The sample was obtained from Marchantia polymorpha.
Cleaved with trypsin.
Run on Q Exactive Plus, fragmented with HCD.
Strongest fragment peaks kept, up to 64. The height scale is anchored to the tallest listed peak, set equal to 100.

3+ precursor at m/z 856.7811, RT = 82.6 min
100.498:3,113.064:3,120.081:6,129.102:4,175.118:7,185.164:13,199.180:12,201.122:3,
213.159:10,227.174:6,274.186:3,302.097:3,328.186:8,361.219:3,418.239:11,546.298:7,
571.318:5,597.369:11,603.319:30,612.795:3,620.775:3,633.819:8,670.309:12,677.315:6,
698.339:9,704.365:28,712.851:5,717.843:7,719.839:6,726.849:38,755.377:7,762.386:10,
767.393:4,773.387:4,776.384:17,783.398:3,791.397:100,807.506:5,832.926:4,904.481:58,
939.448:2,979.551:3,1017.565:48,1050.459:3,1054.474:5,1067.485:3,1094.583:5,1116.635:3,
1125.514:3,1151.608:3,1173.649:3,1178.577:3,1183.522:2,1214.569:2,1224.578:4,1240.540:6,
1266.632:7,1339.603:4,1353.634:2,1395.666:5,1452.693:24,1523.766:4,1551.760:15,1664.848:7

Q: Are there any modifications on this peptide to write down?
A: None.

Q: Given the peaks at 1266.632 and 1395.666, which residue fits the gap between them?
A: Subtraction gives 129.034, which matches the residue mass of glutamate (E) (129.043).

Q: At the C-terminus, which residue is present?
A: That is arginine (R).

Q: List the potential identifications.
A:
  VLDIRPLGDDGDEGVLISTGQGSVR, firm

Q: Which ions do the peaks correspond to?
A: y1 = 175.118, y2 = 274.186, y3 = 361.219, y4 = 418.239, y5 = 546.298, y6 = 603.319, y7 = 704.365, y8 = 791.397, y9 = 904.481, y10 = 1017.565, y11 = 1116.635, y12 = 1173.649, y23^2+ = 1178.577, b2 = 213.159, b3 = 328.186, b5 = 597.369, b7 = 807.506, b9 = 979.551, b10 = 1094.583, b11 = 1151.608, b12 = 1266.632, b12^2+ = 633.819, b13 = 1395.666, b13^2+ = 698.339, b14 = 1452.693, b14^2+ = 726.849, b15 = 1551.760, b15^2+ = 776.384, b16 = 1664.848, b16^2+ = 832.926, y8-18 = 773.387, b14-18^2+ = 717.843, a2 = 185.164, a15 = 1523.766, int(LI-28) = 199.180, int(IS) = 201.122, int(LI) = 227.174, int(GDE) = 302.097